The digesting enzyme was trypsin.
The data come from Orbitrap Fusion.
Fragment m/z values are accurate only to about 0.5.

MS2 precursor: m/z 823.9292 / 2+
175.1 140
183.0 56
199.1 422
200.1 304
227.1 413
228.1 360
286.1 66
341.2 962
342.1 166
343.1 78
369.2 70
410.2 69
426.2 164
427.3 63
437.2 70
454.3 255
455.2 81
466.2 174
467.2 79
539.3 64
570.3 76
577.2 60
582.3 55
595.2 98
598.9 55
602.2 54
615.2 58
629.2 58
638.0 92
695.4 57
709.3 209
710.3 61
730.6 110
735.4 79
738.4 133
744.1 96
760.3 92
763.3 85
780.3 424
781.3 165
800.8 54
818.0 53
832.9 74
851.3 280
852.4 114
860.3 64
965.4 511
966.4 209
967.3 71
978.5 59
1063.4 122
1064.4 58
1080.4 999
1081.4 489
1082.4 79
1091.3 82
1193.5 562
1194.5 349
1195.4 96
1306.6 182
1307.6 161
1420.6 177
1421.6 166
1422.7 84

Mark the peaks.
  175.1 y_1
  466.2 y_3
  595.2 y_4
  709.3 y_5
  780.3 y_6
  851.3 y_7
  965.4 y_8
  1080.4 y_9
  1193.5 y_10
  1306.6 y_11
  1420.6 y_12
  227.1 b_2
  341.2 b_3
  454.3 b_4
  286.1 y_2-NH3
  577.2 y_4-H2O
  763.3 y_6-NH3
  1063.4 y_9-NH3
  437.2 b_4-NH3
  199.1 a_2
  539.3 a_5
  426.2 a_4 or y_7(2+)
  455.2 b_4 isotope
  710.3 y_5 isotope
  781.3 y_6 isotope
  852.4 y_7 isotope
  966.4 y_8 isotope
  1064.4 y_9-NH3 isotope
  1081.4 y_9 isotope
  1194.5 y_10 isotope
  1307.6 y_11 isotope
  1421.6 y_12 isotope

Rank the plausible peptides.
* IINLIDNAANEYQR, 0.99

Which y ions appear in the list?
y1, y3, y4, y5, y6, y7, y8, y9, y10, y11 and y12.

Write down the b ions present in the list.
b2, b3 and b4.